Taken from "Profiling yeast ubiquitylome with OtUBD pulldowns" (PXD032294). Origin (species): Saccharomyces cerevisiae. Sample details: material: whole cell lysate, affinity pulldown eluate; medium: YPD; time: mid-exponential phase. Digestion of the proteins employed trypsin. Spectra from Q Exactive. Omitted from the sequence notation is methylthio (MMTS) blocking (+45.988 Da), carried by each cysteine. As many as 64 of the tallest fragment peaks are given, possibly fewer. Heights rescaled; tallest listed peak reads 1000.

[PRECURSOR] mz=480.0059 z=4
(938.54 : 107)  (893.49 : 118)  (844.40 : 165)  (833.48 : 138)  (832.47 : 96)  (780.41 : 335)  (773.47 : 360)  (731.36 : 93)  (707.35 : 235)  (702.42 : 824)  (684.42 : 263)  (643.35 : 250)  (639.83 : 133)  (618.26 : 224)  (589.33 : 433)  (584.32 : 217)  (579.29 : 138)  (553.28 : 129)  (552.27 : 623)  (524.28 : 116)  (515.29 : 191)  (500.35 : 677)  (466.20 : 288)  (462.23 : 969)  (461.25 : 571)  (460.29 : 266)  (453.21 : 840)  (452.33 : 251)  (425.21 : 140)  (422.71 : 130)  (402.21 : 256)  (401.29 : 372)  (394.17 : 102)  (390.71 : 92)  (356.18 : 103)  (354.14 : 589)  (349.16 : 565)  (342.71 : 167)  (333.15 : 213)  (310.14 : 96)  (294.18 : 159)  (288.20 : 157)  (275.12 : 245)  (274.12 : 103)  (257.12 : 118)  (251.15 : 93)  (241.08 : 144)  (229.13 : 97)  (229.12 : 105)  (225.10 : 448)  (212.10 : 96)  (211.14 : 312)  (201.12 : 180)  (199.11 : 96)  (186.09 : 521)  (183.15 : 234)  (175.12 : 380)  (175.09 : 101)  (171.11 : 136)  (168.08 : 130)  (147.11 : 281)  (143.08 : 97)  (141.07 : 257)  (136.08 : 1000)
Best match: SHEVVPTPLIHQISGM(ox)R (99%)
PTMs: oxidation on M16 | Formula: C83H137N25O25S | Theoretical neutral mass: 1915.9938 Da | Intensity explained: 32% | Cleavages seen: 9 of 16 | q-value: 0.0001 | Source protein: Serine/threonine-protein kinase RIO2 (RIO2, P40160) | Location: 28-44
Ions assigned:
- y1, 175.12
- b2, 225.10
- b3, 354.14
- y7-64(2+), 390.71
- y4-64, 402.21
- y7(2+), 422.71
- a4, 425.21
- b4, 453.21
- y4, 466.20
- y5-64, 515.29
- y5, 579.29
- y10(2+), 584.32
- y6-64, 643.35
- internal PLIHQI, 702.42
- y6, 707.35
- y7-64, 780.41
- y8-64, 893.49